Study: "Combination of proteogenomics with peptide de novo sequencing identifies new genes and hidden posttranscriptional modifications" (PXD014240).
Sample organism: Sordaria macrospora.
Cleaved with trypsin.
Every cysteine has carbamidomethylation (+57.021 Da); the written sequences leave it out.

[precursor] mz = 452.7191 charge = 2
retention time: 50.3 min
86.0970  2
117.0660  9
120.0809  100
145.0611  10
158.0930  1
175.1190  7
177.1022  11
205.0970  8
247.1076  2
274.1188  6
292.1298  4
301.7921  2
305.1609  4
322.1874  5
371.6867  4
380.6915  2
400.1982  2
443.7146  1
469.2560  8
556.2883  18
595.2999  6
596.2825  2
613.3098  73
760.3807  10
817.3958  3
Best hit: SGFGSFFR
Chance of being right: 0.99
Modified residues: none
Chemical formula: C43H57N11O11
Precursor mass error: -0.3 ppm
Bond coverage: 7 of 7
Protein's organism: Sordaria macrospora
Measured neutral mass: 903.424 Da
Residues the ladder does not order: none
Labelled peaks: 117.0660 [a2], 120.0809 [imm(F)], 145.0611 [b2], 158.0930 [y1-NH3], 175.1190 [y1], 177.1022 [int(GF-CO)], 205.0970 [int(GF)], 274.1188 [b3-H2O], 292.1298 [b3], 305.1609 [y2-NH3], 322.1874 [y2], 371.6867 [y6-H2O++], 380.6915 [y6++], 400.1982 [y7-H2O++], 443.7146 [parent-H2O++], 469.2560 [y3], 556.2883 [y4], 595.2999 [y5-H2O], 596.2825 [y5-NH3], 613.3098 [y5], 760.3807 [y6], 817.3958 [y7]